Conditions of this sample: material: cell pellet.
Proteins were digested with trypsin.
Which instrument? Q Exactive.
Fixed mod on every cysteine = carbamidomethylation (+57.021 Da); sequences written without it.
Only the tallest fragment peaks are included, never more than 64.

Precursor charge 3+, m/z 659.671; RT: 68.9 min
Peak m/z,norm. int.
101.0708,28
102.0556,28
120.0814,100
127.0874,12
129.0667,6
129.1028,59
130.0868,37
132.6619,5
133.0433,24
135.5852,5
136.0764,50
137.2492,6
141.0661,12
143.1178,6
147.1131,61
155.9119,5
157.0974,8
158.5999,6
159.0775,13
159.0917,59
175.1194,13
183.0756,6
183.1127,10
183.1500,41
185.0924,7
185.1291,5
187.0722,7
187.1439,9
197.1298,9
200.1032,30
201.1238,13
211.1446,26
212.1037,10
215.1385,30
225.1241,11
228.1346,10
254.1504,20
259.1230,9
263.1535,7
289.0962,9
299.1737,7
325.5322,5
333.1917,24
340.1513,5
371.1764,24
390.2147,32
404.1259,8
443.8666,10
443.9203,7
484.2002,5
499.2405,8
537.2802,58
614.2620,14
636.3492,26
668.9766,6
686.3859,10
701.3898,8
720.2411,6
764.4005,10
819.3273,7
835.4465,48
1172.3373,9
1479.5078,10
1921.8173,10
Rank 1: GTLPLCQDTGVAQVFGWK (0.90)
Mods: only the fixed ones
Chemical formula: C89H137N23O26S
Monoisotopic mass: 1975.9826 Da
Matched intensity: 72%
Bonds covered: 8 of 17
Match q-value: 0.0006
Protein: Hydrolyase, tartrate beta subunit/fumarate domain-containing protein, Fe-S type (HMPREF9195_01402, A0AA87TEQ4)
Position in protein: 81-98
Neutral mass: 1975.991 Da
Labelled peaks:
y1	147.1131
y2	333.1917
y3	390.2147
y4	537.2802
y5	636.3492
y6	764.4005
y7	835.4465
b2	159.0775
y1-H2O	129.1028
y1-NH3	130.0868
b2-H2O	141.0661
b3-H2O	254.1504
int. GV	157.0974
int. LP-CO	183.1500
int. TL-CO	187.1439
int. TL-H2O	197.1298
int. AQ	200.1032
int. LP	211.1446
int. TL	215.1385
int. QV	228.1346
int. CQ	289.0962
int. VAQ	299.1737
int. PLC	371.1764
int. CQD	404.1259
int. PLCQD	614.2620
imm. Q	101.0708
imm. F	120.0814
imm. C(cam)	133.0433
imm. W	159.0917